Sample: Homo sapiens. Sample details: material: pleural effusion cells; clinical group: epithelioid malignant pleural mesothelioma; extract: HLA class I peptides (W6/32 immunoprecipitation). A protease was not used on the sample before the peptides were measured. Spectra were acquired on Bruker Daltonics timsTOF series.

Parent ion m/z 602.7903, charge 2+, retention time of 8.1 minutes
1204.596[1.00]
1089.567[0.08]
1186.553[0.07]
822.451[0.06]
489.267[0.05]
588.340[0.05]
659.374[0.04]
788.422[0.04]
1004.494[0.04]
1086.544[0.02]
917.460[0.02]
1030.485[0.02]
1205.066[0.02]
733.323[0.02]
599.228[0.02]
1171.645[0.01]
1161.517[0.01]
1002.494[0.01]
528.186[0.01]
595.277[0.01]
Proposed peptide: EASEEAVSVQR [confident, 99%]
Error: -5.9 ppm; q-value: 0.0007; Protein: CAP-Gly domain-containing linker protein 1 (CLIP1, P30622); Residues: 862-872; Protein's organism: Homo sapiens; Observed mass: 1203.566 Da; Residues the ladder does not order: E1-A2, S8-Q10
Ions assigned: y4 (489.267); y5 (588.340); y6 (659.374); y7 (788.422); y8 (917.460); y9 (1004.494); b10 (1030.485); b5-H2O (528.186); b6-H2O (599.228)